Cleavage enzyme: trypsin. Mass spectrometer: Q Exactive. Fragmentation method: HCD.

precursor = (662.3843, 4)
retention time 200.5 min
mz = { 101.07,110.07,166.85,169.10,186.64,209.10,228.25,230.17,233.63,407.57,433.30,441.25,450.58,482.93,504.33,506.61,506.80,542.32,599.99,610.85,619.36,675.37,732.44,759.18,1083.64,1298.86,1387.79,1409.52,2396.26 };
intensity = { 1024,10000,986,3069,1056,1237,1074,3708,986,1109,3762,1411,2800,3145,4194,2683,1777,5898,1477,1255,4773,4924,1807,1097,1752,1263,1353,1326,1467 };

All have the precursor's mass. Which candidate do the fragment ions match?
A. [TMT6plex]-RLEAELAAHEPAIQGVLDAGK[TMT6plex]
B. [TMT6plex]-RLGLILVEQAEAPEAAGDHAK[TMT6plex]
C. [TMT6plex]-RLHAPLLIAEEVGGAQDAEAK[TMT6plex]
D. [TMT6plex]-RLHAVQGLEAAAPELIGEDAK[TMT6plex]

Candidate A, [TMT6plex]-RLEAELAAHEPAIQGVLDAGK[TMT6plex].

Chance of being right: 99%
Ions assigned: 101.07 = Q immonium | 110.07 = H immonium | 169.10 = internal-PA | 209.10 = internal-AH | 230.17 = cleaved tag | 407.57 = b9³⁺ | 433.30 = y2 | 450.58 = b10³⁺ | 482.93 = b11³⁺ | 504.33 = y3 | 506.61 = b12³⁺ | 506.80 = b7²⁺ | 542.32 = b8²⁺ | 610.85 = b9²⁺ | 619.36 = y4 | 675.37 = b10²⁺ | 732.44 = y5 | 1083.64 = b8